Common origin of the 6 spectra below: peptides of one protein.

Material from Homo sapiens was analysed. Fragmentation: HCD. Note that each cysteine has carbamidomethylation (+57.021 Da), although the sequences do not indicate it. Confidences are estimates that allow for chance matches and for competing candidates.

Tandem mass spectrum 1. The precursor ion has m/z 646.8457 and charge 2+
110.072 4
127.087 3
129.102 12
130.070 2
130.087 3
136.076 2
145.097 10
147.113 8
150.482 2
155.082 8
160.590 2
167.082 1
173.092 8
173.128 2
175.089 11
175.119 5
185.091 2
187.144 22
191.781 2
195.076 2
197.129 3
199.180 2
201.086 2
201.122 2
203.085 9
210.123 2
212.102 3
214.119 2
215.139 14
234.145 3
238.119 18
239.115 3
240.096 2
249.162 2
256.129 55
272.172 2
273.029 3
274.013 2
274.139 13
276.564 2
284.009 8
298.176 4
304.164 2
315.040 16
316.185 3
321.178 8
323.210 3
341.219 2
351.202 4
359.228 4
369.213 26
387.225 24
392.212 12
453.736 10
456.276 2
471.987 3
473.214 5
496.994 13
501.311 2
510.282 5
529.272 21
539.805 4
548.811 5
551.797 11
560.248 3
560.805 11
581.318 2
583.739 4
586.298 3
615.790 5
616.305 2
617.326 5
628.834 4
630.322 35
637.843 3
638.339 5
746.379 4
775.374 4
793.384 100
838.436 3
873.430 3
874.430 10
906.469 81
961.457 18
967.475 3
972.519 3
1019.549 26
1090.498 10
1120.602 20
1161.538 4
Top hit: ATTLIYTHASSK (99%)
Peak identities: H immonium = 110.072; y1-H2O = 129.102; y1-NH3 = 130.087; Y immonium = 136.076; a2 = 145.097; y1 = 147.113; b2-H2O = 155.082; b2 = 173.092; internal-TL-CO = 187.144; internal-TL-H2O = 197.129; internal-TL = 215.139; y2 = 234.145; internal-TH = 239.115; b3-H2O = 256.129; b3 = 274.139; internal-TTL-H2O = 298.176; internal-TTL = 316.185; y3 = 321.178; a4 = 359.228; b4-H2O = 369.213; b4 = 387.225; y4 = 392.212; y8++ = 453.736; internal-YTHA = 473.214; y9++ = 510.282; y5 = 529.272; y10-H2O++ = 551.797; y10++ = 560.805; y6 = 630.322; p-H2O++ = 637.843; p-NH3++ = 638.339; y7-H2O = 775.374; y7 = 793.384; y8 = 906.469; b9 = 972.519; y9 = 1019.549; y10 = 1120.602

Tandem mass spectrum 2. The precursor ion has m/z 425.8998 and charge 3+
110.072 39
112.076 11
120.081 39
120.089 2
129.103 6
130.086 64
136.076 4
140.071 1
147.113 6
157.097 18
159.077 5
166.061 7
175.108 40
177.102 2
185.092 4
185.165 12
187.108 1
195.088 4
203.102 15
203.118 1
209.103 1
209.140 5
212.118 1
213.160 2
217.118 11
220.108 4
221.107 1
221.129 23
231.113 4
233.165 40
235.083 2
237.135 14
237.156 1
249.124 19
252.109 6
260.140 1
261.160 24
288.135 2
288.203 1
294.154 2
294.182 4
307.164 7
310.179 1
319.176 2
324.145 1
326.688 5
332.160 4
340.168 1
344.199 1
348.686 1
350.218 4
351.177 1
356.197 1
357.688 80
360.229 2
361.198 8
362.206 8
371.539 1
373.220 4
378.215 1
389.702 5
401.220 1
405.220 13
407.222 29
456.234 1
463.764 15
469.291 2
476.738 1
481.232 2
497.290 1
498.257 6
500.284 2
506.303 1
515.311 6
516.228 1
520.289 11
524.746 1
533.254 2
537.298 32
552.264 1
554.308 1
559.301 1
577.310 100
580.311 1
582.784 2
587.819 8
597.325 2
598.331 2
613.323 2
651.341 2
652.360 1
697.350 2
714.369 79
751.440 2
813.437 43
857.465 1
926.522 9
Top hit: TTFIVHGFRPT (99%)
Peak identities: H immonium = 110.072; F immonium = 120.081; a2 = 175.108; b2-H2O = 185.092; internal-IV-CO = 185.165; internal-HG = 195.088; b2 = 203.102; internal-VH-CO = 209.140; internal-IV = 213.160; y2 = 217.118; internal-TF-CO = 221.129; internal-TF-H2O = 231.113; internal-FI-CO = 233.165; internal-VH = 237.135; internal-TF = 249.124; internal-FI = 261.160; internal-VHG = 294.154; b3-H2O = 332.160; internal-TFI-H2O = 344.199; y6-H2O++ = 348.686; internal-IVH = 350.218; y3-NH3 = 356.197; y6++ = 357.688; internal-FIV = 360.229; internal-GFR = 361.198; internal-TFI = 362.206; y3 = 373.220; y7++ = 407.222; y8++ = 463.764; internal-FIVH = 497.290; internal-HGFR = 498.257; y4 = 520.289; y9++ = 537.298; y5-H2O = 559.301; y5 = 577.310; y10++ = 587.819; y6 = 714.369; y7 = 813.437; y8 = 926.522

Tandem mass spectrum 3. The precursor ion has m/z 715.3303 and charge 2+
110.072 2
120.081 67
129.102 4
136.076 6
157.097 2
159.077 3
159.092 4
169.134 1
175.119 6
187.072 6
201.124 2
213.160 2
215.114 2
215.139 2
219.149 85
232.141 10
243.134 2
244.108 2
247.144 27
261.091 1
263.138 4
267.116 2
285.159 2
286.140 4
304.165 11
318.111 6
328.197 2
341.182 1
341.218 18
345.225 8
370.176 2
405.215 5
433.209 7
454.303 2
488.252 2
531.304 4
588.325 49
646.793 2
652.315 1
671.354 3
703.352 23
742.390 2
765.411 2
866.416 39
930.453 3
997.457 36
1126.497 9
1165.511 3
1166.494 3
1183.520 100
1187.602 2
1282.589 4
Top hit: FVGEMYDGWLGR (99%)
Peak identities: F immonium = 120.081; internal-VG-CO = 129.102; Y immonium = 136.076; internal-VG = 157.097; internal-GE-CO = 159.077; W immonium = 159.092; y1 = 175.119; internal-GE = 187.072; y2-NH3 = 215.114; a2 = 219.149; y2 = 232.141; internal-GW = 244.108; b2 = 247.144; internal-EM = 261.091; internal-VGE = 286.140; b3 = 304.165; internal-GEM = 318.111; y3-NH3 = 328.197; y3 = 345.225; a4 = 405.215; b4 = 433.209; y4 = 531.304; y5 = 588.325; y6 = 703.352; y7 = 866.416; y8 = 997.457; y9 = 1126.497; y10-H2O = 1165.511; y10-NH3 = 1166.494; y10 = 1183.520; y11 = 1282.589

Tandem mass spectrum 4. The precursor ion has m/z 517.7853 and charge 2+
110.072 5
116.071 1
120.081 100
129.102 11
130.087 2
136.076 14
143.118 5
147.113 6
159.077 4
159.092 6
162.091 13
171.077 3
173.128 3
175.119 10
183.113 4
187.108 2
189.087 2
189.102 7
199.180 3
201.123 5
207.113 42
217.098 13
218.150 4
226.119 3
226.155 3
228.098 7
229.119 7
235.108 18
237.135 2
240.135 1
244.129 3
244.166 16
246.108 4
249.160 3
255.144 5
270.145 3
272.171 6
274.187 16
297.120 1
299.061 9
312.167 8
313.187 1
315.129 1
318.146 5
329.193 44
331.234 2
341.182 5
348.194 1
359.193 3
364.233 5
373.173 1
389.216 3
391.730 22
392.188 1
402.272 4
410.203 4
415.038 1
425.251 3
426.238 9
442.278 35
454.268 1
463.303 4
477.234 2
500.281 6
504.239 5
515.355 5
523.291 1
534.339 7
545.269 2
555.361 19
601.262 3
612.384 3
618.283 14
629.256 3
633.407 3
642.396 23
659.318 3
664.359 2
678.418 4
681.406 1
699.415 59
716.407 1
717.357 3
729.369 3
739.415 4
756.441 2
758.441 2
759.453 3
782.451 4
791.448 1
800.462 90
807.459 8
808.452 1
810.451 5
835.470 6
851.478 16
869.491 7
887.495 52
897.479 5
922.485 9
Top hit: FSTGSLIGPR (99%)
Peak identities: F immonium = 120.081; internal-TG = 159.077; internal-ST-H2O = 171.077; internal-SL-CO = 173.128; y1 = 175.119; internal-SL-H2O = 183.113; internal-ST = 189.087; internal-SL = 201.123; a2 = 207.113; b2-H2O = 217.098; internal-STG-H2O = 228.098; b2 = 235.108; internal-STG = 246.108; y2-NH3 = 255.144; y2 = 272.171; y3-NH3 = 312.167; y6-NH3++ = 313.187; b3-H2O = 318.146; y3 = 329.193; internal-TGSL = 359.193; y8-H2O++ = 391.730; y4-NH3 = 425.251; y4 = 442.278; y5 = 555.361; y6 = 642.396; y7-H2O = 681.406; y7 = 699.415; y8-H2O = 782.451; y8 = 800.462; y9-H2O = 869.491; y9 = 887.495

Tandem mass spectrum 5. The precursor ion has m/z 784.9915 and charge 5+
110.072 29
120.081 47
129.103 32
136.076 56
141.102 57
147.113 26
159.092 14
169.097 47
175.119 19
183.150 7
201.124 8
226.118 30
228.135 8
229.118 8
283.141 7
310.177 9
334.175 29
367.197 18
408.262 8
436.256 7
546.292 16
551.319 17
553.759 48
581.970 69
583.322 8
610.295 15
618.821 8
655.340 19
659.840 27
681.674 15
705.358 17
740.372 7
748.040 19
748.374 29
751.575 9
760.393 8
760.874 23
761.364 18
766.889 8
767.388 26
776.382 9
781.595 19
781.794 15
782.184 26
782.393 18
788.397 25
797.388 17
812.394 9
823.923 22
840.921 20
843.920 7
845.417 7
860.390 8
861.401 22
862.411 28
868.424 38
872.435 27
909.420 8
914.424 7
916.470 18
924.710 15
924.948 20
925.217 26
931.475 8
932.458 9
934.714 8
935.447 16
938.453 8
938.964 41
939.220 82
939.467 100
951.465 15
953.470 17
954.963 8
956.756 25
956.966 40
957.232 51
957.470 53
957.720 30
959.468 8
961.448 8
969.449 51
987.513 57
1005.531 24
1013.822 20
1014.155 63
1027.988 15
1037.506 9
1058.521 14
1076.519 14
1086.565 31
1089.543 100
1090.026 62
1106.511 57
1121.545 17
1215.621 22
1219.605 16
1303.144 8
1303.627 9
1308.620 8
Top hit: PAGPLFNGKPHQDRLDPSDAQFVDVIHSDTDALGYK (99%)
Peak identities: H immonium = 110.072; F immonium = 120.081; y1-H2O = 129.103; Y immonium = 136.076; a2 = 141.102; y1 = 147.113; b2 = 169.097; b3 = 226.118; y2 = 310.177; internal-LGY = 334.175; y3 = 367.197; a5 = 408.262; b5 = 436.256; y5 = 551.319; y10++ = 553.759; b16+++ = 581.970; b6 = 583.322; y11++ = 610.295; y12++ = 659.840; b19+++ = 681.674; b20+++ = 705.358; b21+++ = 748.040; b21+++ M+1 = 748.374; y14++ = 766.889; y7 = 767.388; p-NH3^5 = 781.595; p-NH3^5 M+1 = 781.794; b24+++ = 868.424; b16++ = 872.435; y9 = 969.449; y10 = 1106.511; b21++ = 1121.545; y11 = 1219.605

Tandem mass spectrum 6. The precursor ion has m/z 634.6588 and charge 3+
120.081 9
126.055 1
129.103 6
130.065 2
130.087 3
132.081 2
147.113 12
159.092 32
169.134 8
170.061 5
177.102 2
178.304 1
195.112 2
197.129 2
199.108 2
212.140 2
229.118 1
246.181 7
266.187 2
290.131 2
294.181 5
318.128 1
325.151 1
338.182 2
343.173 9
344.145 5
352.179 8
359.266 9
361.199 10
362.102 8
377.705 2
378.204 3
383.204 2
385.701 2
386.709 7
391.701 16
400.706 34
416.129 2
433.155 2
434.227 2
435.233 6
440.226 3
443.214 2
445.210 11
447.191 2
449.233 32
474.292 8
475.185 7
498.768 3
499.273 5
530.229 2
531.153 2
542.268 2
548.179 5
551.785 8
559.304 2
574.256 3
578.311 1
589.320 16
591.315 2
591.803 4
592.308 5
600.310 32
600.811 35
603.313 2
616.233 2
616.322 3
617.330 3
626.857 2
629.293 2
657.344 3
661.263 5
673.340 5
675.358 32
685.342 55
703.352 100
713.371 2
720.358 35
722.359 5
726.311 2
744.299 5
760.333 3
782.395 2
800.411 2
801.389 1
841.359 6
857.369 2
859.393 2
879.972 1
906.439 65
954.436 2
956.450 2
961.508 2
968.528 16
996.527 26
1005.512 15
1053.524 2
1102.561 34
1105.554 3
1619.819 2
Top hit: GFRPTGSPPVWMDDLVK (99%)
Peak identities: F immonium = 120.081; y1-H2O = 129.103; y1-NH3 = 130.087; y1 = 147.113; W immonium = 159.092; internal-PV-CO = 169.134; a2 = 177.102; internal-PP = 195.112; internal-PV = 197.129; internal-PT = 199.108; internal-DL = 229.118; y2 = 246.181; internal-WM-CO = 290.131; internal-PPV = 294.181; internal-WM = 318.128; b7-H2O++ = 343.173; internal-DDL = 344.145; b7++ = 352.179; y3 = 359.266; b3 = 361.199; internal-MDD = 362.102; b8-H2O++ = 391.701; b8++ = 400.706; internal-WMD = 433.155; b9-H2O++ = 440.226; internal-DDLV = 443.214; y7-NH3++ = 445.210; b9++ = 449.233; y4 = 474.292; internal-MDDL = 475.185; b10++ = 498.768; b5-NH3 = 542.268; internal-WMDD = 548.179; y9++ = 551.785; b5 = 559.304; y5 = 589.320; b11++ = 591.803; b11++ M+1 = 592.308; y10++ = 600.310; y10++ M+1 = 600.811; b6 = 616.322; a7 = 675.358; b7-H2O = 685.342; b7 = 703.352; y6 = 720.358; internal-PVWMDD = 744.299; b8-H2O = 782.395; b8 = 800.411; y7 = 906.439; a10 = 968.528; b10 = 996.527; y8 = 1005.512; y9 = 1102.561

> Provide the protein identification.
Lipase member H (LIPH, Q8WWY8).

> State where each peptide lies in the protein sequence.
TTFIVHGFRPT (71-81), GFRPTGSPPVWMDDLVK (77-93), ATTLIYTHASSK (112-123), FVGEMYDGWLGR (162-173), PAGPLFNGKPHQDRLDPSDAQFVDVIHSDTDALGYK (179-214), FSTGSLIGPR (396-405).

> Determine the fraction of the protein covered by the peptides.
Of 451 residues, they cover 93 (21%).